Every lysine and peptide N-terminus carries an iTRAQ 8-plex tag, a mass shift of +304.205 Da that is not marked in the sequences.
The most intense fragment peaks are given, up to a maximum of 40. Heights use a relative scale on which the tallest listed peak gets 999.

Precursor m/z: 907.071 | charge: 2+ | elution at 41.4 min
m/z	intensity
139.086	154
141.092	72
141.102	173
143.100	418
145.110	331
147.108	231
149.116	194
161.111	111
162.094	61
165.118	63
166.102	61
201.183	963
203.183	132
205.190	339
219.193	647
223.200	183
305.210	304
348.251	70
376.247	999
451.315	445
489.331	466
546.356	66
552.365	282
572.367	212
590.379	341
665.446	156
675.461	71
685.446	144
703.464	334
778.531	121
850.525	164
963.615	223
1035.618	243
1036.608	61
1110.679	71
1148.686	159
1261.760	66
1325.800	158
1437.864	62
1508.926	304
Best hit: ALTLFGQLLTK
Probability: 99%
Elemental formula: C71[13C]14H145N19[15N]2O21
Calculated monoisotopic mass: 1812.1334 Da
Bonds covered: 9 of 10
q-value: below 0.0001
Fragment matches:
  305.210 tag ion
  348.251 a1
  376.247 b1
  451.315 y1
  489.331 b2
  552.365 y2
  572.367 b3-H2O
  590.379 b3
  665.446 y3
  685.446 b4-H2O
  703.464 b4
  778.531 y4
  850.525 b5
  963.615 y6
  1035.618 b7
  1110.679 y7
  1148.686 b8
  1261.760 b9

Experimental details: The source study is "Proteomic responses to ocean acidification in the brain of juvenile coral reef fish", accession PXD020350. The origin of the sample is Acanthochromis polyacanthus. Conditions of this sample: material: whole brain; time: juvenile, 5 weeks old; extract: protein, tryptic peptides, SCX fractionated; mixed channels: control and elevated CO2 (short-term, long-term, inter-generational) for sensitive and tolerant parental phenotypes. Digested with trypsin. Spectra were acquired on Q Exactive HF.